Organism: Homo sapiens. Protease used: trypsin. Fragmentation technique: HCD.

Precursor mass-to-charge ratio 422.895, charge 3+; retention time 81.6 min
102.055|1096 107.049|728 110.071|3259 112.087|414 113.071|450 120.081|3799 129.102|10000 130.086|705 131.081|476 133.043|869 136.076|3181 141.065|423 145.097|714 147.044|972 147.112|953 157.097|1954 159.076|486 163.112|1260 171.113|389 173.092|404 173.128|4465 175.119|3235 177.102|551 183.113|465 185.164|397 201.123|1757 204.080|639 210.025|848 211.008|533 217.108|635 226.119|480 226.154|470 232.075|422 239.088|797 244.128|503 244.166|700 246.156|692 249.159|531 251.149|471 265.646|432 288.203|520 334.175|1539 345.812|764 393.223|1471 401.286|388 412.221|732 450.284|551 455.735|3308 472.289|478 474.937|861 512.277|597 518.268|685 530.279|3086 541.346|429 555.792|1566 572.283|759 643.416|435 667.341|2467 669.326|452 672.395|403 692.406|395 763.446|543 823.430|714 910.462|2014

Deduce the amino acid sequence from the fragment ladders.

The precursor is at m/z 422.895, its charge is 3+, and its neutral mass is 1265.663 Da.

Start at 19.018 (water plus a proton) and follow the y series from the C-terminus:
y1 175.119: +156.101 = R
y2 246.156: +71.037 = A
y3 393.223: +147.067 = F
y4 530.279: +137.056 = H
y5 667.341: +137.062 = H
y ion 823.430: +156.089 = possibly R, or G + V
y ion 910.462: +87.032 = S
Difference between MH+ and the last y ion: 356.21 = an unread stretch

The b series is read from the N-terminus and starts from a proton (1.007):
b ion 157.097: +156.090 = possibly R, or G + V
b ion 244.128: +87.031 = S

Joining the ladders at b 244.128 and y 910.462: 113.09 = L/I

The steps fix {156.090}SLS{156.089}HHFAR, where a mass stands for residues that they leave open. Leu and Ile weigh the same, so both are written L.

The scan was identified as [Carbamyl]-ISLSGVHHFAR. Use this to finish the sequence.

156.090: [Carbamyl]-I, 156.090 by calculation
156.089: GV, 156.090 by calculation
Whole peptide: calculated 1265.663 Da, measured 1265.663.

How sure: 99%
Interpreted peaks:
imm. H 110.071
imm. R-17 112.087
imm. F 120.081
a1 129.102
b1 157.097
internal-SL-28 173.128
y1 175.119
internal-SL-18 183.113
internal-SL 201.123
b2-18 226.119
b2 244.128
y2 246.156
y4(2+) 265.646
y5(2+) 334.175
y3 393.223
y7(2+) 412.221
y8(2+) 455.735
y9(2+) 512.277
y4 530.279
y10(2+) 555.792
y5 667.341
y7 823.430
y8 910.462